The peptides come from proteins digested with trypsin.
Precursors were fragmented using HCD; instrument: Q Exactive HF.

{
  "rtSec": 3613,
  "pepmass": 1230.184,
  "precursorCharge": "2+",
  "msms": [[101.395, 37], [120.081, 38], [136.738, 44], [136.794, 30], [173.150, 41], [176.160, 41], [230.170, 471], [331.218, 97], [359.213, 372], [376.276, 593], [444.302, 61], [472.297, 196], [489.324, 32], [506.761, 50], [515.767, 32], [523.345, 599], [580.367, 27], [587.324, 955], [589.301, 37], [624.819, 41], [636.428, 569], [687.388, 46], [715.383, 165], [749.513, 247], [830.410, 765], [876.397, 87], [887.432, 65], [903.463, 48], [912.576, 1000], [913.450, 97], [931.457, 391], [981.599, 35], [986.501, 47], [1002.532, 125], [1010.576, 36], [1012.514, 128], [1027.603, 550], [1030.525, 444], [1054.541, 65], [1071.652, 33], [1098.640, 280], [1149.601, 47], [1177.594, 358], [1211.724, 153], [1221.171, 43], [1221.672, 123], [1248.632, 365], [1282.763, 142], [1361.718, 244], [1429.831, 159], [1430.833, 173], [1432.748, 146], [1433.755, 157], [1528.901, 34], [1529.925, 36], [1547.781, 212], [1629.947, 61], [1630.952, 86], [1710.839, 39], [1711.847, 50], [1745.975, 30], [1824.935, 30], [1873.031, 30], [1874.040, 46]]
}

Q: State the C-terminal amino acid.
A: K, that is, lysine.

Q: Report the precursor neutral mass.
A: The expression (m/z − 1.00728) × 2 evaluates to 2458.353 Da.

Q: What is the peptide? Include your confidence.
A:
1) (+229.16)-ELDQDTVFALAN(+0.98)YILFK(+229.16): 99%

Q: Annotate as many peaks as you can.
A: y5 at 912.576 | b3 at 587.324 | b5 at 830.410 | y2 at 523.345 | y1 at 376.276 | y3 at 636.428 | y6 at 1027.603 | intact tag at 230.170 | b7 at 1030.525 | b6 at 931.457 | b1 at 359.213 | b9 at 1248.632 | b8 at 1177.594 | y7 at 1098.640 | y4 at 749.513 | b10 at 1361.718 | b12 at 1547.781 | b2 at 472.297 | y10 isotope at 1430.833 | b4 at 715.383 | y10 at 1429.831 | b11 isotope at 1433.755 | y8 at 1211.724 | b11 at 1432.748 | y9 at 1282.763 | b7-H2O at 1012.514 | a7 at 1002.532 | precursor-NH3^2+ at 1221.672 | a1 at 331.218 | b6-H2O at 913.450 | y12 isotope at 1630.952 | a2 at 444.302 | y12 at 1629.947 | b13 isotope at 1711.847 | a6 at 903.463 | a8 at 1149.601 | y14 isotope at 1874.040 | a4 at 687.388 | precursor-H2O^2+ at 1221.171 | b13 at 1710.839 | imm F at 120.081 | y6-NH3 at 1010.576 | y11 at 1528.901 | y14 at 1873.031

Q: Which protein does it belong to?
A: Alpha-1-antitrypsin 1-2 (Serpina1b, P22599), residues 193 to 209; number of other genes with the same peptide: 1.

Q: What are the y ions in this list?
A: y1, y2, y3, y4, y5, y6, y7, y8, y9, y10, y11, y12 and y14.

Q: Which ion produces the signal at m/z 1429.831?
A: Assignment for m/z 1429.831: y10, i.e. the last 10 residues (FALANYILFK), charge 1+.

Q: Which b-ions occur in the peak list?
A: b1, b2, b3, b4, b5, b6, b7, b8, b9, b10, b11, b12 and b13.